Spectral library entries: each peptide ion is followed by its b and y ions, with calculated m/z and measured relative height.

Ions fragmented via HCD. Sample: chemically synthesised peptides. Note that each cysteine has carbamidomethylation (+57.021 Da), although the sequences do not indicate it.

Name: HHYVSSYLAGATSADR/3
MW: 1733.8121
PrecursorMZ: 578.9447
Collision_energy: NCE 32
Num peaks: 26
175.119 23 y1
269.132 2 b4^2+
275.125 18 b2
290.146 3 y2
312.648 3 b5^2+
356.164 4 b6^2+
361.183 8 y3
374.683 1 y8^2+
437.696 16 b7^2+
438.188 14 b3
448.215 23 y4
494.238 10 b8^2+
529.756 5 b9^2+
537.257 9 b4
549.263 36 y5
558.267 5 b10^2+
620.300 19 y6
624.289 5 b5
677.321 100 y7
711.321 21 b6
748.358 79 y8
861.442 10 y9
874.384 46 b7
987.468 10 b8
1058.505 1 b9
1115.527 2 b10

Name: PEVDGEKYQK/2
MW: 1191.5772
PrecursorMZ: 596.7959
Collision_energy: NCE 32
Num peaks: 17
147.113 18 y1
227.103 100 b2
275.171 5 y2
326.171 24 b3
438.235 12 y3
441.198 18 b4
483.748 9 y8^2+
548.269 9 y9^2+
566.330 12 y4
627.262 5 b6
752.394 31 y6
755.357 4 b7
867.421 43 y7
918.420 5 b8
966.489 63 y8
1046.479 8 b9
1095.532 33 y9

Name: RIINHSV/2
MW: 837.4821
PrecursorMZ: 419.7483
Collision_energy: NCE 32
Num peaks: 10
118.086 4 y1
205.118 14 y2
270.192 3 b2
317.693 33 b5^2+
342.177 4 y3
361.209 22 b6^2+
383.277 8 b3
497.319 100 b4
634.378 13 b5
721.410 1 b6

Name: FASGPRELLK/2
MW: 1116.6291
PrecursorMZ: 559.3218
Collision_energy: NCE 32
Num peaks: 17
147.113 60 y1
219.113 38 b2
260.197 24 y2
306.145 6 b3
373.185 4 b7^2+
373.281 4 y3
429.727 4 b8^2+
450.269 26 y8^2+
485.788 26 y9^2+
616.320 2 b6
745.363 22 b7
755.477 14 y6
812.499 26 y7
858.447 54 b8
899.531 100 y8
970.568 38 y9
971.531 66 b9

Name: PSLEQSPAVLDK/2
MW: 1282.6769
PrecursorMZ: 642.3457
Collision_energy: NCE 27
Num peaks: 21
147.113 28 y1
185.092 67 b2
262.140 46 y2
298.176 34 b3
375.224 64 y3
427.219 58 b4
474.292 12 y4
493.761 4 y9^2+
545.329 4 y5
550.303 12 y10^2+
555.277 31 b5
593.819 9 y11^2+
729.414 90 y7
810.399 21 b8
857.473 82 y8
909.468 35 b9
986.515 100 y9
1022.552 21 b10
1099.599 81 y10
1137.579 13 b11
1186.631 86 y11

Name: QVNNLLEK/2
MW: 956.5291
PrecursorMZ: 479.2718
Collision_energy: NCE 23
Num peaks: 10
147.113 39 y1
228.134 24 b2
276.155 53 y2
365.708 22 y6^2+
389.239 41 y3
502.324 24 y4
616.366 25 y5
730.409 100 y6
811.431 4 b7
829.478 16 y7

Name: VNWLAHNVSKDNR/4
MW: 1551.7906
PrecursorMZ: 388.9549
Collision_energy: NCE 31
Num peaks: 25
175.119 13 y1
214.119 15 b2
266.646 6 y4^2+
289.162 100 y2
310.162 9 y5^2+
323.834 8 y8^3+
347.513 8 y9^3+
359.696 2 y6^2+
385.207 5 y10^3+
404.189 31 y3
416.717 7 y7^2+
422.219 5 b11^3+
447.234 2 y11^3+
460.234 2 b12^3+
485.247 63 y8^2+
520.765 67 y9^2+
532.284 22 y4
577.307 47 y10^2+
619.316 62 y5
670.347 3 y11^2+
718.384 25 y6
721.378 2 b6
832.427 60 y7
969.486 4 y8
1040.523 4 y9

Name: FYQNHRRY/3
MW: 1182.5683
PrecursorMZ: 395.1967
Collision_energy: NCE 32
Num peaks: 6
316.175 4 y4^2+
338.182 8 y2
373.196 8 y5^2+
437.226 100 y6^2+
518.757 86 y7^2+
745.385 2 y5

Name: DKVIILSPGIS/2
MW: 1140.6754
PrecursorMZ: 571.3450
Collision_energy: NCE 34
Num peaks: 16
106.050 19 y1
219.134 14 y2
244.129 16 b2
276.155 4 y3
343.198 24 b3
373.208 100 y4
385.245 2 b7^2+
456.282 45 b4
460.240 44 y5
462.282 2 b9^2+
569.366 36 b5
682.450 29 b6
686.408 2 y7
769.482 25 b7
923.556 39 b9
1036.640 2 b10

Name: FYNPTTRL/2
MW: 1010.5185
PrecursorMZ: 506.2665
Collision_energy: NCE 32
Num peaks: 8
294.179 13 y5^2+
311.139 20 b2
389.251 3 y3
425.182 5 b3
490.298 7 y4
587.351 100 y5
701.394 86 y6
864.457 14 y7

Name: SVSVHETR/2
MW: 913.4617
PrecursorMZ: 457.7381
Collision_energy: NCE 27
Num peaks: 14
175.119 7 y1
187.108 32 b2
271.638 30 y4^2+
274.140 14 b3
276.167 17 y2
321.172 13 y5^2+
364.688 60 y6^2+
405.209 16 y3
414.222 10 y7^2+
510.267 5 b5
542.268 51 y4
639.310 4 b6
641.337 14 y5
728.369 100 y6

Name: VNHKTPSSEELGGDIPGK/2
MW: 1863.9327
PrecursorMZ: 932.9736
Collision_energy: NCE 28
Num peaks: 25
147.113 2 y1
204.134 2 y2
301.187 100 y3
351.178 28 b3
414.271 27 y4
479.272 38 b4
580.320 54 b5
586.320 2 y6
643.341 8 y7
726.342 13 b14^2+
756.425 7 y8
757.888 6 y15^2+
782.884 13 b15^2+
826.418 40 y16^2+
831.410 5 b16^2+
859.921 2 b17^2+
883.439 6 y17^2+
885.468 2 y9
1109.522 3 b10
1222.606 5 b11
1285.627 54 y13
1386.675 33 y14
1451.676 14 b14
1514.770 7 y15
1564.760 23 b15

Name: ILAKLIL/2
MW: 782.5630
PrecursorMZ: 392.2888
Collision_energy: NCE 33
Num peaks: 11
132.102 17 y1
227.175 38 b2
245.186 7 y2
298.213 5 b3
358.270 3 y3
426.307 100 b4
486.365 11 y4
539.392 49 b5
557.402 29 y5
652.476 4 b6
670.486 11 y6

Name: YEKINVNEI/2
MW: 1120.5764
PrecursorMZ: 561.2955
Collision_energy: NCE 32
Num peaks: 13
132.102 100 y1
261.145 24 y2
293.113 82 b2
421.208 31 b3
431.227 27 b7^2+
495.748 21 b8^2+
534.292 48 b4
648.335 71 b5
747.404 90 b6
829.478 61 y7
861.446 34 b7
958.520 16 y8
990.489 42 b8